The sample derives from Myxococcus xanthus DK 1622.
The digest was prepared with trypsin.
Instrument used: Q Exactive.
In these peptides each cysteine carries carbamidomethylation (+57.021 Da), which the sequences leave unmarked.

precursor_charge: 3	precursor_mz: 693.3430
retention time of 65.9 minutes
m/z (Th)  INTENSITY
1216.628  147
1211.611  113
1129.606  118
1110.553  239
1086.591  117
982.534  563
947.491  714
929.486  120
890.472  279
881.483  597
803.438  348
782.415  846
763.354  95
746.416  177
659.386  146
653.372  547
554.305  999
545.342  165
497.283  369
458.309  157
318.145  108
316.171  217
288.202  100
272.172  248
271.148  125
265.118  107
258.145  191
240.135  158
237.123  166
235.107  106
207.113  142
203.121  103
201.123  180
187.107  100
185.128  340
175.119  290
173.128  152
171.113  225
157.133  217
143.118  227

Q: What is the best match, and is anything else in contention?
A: LAMVSTTYTYGSGSNSGLLR (high)

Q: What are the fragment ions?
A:
m/z 157.133: a2+
m/z 175.119: y1+
m/z 185.128: b2+
m/z 288.202: y2+
m/z 316.171: b3+
m/z 458.309: y4+
m/z 545.342: y5+
m/z 659.386: y6+
m/z 746.416: y7+
m/z 803.438: y8+
m/z 890.472: y9+
m/z 929.486: y10-H2O+
m/z 947.491: y10+
m/z 1110.553: y11+
m/z 1211.611: y12+
Probably mixed in: GLSFTVEVGPGAPR/2 at m/z 693.87, with b2+ 171.113, b3+ 258.145, y2+ 272.172, y5+ 497.283, y6+ 554.305, y7+ 653.372, y8+ 782.415, y9+ 881.483, y10+ 982.534, y11+ 1129.606, y12+ 1216.628